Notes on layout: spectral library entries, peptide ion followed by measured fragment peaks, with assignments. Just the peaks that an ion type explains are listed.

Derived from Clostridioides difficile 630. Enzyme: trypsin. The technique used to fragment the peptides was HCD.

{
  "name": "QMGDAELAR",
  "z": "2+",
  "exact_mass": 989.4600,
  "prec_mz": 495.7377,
  "peak_list": [[101.071, 54, "a1+"], [175.119, 440, "y1+"], [201.087, 73, "int AE"], [242.096, 71, "b2-H2O+"], [243.080, 103, "b2-NH3+"], [246.155, 104, "y2+"], [359.241, 395, "y3+"], [415.126, 70, "b4-NH3+"], [486.734, 432, "p-H2O++"], [488.283, 322, "y4+"], [559.320, 624, "y5+"], [614.226, 64, "b6-H2O+"], [674.347, 77, "y6+"], [713.356, 78, "y7-H2O+"], [731.366, 999, "y7+"], [862.410, 215, "y8+"]]
}
Probability correct: 0.99

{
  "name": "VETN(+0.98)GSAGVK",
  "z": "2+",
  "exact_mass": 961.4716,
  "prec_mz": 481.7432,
  "peak_list": [[102.055, 127, "Imm-E"], [129.102, 41, "y1-H2O+"], [130.086, 47, "y1-NH3+"], [147.113, 103, "y1+"], [201.124, 915, "a2+"], [229.119, 477, "b2+"], [231.098, 37, "int ET"], [303.203, 200, "y3+"], [374.239, 130, "y4+"], [461.271, 108, "y5+"], [518.294, 353, "y6+"], [633.322, 446, "y7+"], [716.356, 48, "y8-H2O+"], [734.368, 999, "y8+"], [845.396, 121, "y9-H2O+"], [863.406, 224, "y9+"]]
}
Probability correct: 0.99